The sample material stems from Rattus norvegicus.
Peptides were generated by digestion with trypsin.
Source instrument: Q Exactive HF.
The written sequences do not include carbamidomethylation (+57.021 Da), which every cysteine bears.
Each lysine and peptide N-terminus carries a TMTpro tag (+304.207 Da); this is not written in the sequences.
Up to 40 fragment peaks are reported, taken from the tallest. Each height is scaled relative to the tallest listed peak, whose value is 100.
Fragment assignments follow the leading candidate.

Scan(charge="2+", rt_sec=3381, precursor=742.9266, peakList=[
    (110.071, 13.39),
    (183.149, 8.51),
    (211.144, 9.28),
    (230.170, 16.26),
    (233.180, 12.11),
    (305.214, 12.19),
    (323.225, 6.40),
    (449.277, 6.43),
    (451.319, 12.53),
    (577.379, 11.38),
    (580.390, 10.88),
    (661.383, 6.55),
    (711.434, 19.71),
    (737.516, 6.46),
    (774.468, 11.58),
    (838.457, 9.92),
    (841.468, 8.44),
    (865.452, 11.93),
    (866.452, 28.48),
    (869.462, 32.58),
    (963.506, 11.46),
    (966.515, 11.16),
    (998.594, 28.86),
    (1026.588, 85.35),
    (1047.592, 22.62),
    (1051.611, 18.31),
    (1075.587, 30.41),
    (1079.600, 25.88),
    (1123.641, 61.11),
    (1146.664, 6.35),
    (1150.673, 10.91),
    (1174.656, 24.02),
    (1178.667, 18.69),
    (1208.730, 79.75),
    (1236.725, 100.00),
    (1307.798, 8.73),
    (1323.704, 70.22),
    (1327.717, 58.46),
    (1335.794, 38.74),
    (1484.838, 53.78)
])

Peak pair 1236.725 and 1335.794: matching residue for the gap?
The spacing comes out at 99.069. That corresponds to valine (V), residue mass 99.068.

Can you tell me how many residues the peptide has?
The peptide is 7 residues long.

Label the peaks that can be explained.
737.516  b1 +K
1026.588  b3 +CE
1123.641  b4 +P
1236.725  b5 +I
1335.794  b6 +V
998.594  a3
1208.730  a5
1307.798  a6
1484.838  prec
305.214  cleaved tag

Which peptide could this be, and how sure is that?
* KCEPIVM | 85%
* something else | 15%

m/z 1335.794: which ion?
m/z 1335.794 is identified as b6, representing the first 6 residues (KCEPIV), charge 1+.

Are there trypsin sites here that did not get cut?
Cleavage did not occur after K1; the total is 1.

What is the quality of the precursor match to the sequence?
The expected m/z is 742.9267, making the error -0.1 ppm.

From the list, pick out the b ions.
b1, b3, b4, b5 and b6.